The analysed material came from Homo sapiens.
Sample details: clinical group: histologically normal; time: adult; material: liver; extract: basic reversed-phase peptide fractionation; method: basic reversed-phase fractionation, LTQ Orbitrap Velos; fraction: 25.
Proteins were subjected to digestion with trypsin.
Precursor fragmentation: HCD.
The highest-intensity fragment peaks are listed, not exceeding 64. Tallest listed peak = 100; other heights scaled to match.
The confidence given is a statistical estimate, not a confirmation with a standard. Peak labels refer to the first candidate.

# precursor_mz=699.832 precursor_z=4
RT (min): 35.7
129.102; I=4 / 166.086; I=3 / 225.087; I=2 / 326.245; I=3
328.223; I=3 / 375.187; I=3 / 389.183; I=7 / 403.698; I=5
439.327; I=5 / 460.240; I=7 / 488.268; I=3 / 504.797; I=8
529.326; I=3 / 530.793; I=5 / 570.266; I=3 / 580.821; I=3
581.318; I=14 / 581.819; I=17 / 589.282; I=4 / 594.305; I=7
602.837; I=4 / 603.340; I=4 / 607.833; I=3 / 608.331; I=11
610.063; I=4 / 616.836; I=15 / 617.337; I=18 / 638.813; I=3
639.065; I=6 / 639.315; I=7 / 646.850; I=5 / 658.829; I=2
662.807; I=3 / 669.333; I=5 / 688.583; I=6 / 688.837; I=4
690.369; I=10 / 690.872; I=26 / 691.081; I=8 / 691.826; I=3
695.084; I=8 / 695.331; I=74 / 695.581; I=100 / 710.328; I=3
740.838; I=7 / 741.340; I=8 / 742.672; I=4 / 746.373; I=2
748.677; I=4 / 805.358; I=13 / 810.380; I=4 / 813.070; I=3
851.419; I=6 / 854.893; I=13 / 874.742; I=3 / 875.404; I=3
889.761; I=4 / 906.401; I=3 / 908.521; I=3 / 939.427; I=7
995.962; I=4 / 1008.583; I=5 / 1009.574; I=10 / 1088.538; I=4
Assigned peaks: 403.698 (y6^2), 460.240 (y7^2), 529.326 (RPFK internal), 570.266 (y14^3), 589.282 (y9^2), 594.305 (b10^2), 610.063 (y20^4), 638.813 (y21^4), 639.065 (y21^4 13C), 639.315 (y21^4 13C2), 658.829 (b11^2), 669.333 (y5), 695.331 (precursor-18^4), 695.581 (precursor-17^4), 740.838 (y12^2), 741.340 (y12^2 13C), 746.373 (y18^3), 805.358 (y13^2), 810.380 (b14^2), 813.070 (y20^3), 851.419 (y21^3), 854.893 (y14^2), 874.742 (b22^3), 889.761 (y22^3), 939.427 (b16^2), 995.962 (b17^2), 1088.538 (b9)
Sequences that fit:
* EDDSIRPFKVETSDEEIHDLHQ[Deamidated]R: 0.99
PTMs: deamidation on Q22
Formula: C118H182N34O45
Calculated mass: 2795.2998 Da
Share of listed intensity explained: 56%
Backbone bonds with an ion: 12 of 22
Protein's organism: Homo sapiens
Observed mass: 2795.299 Da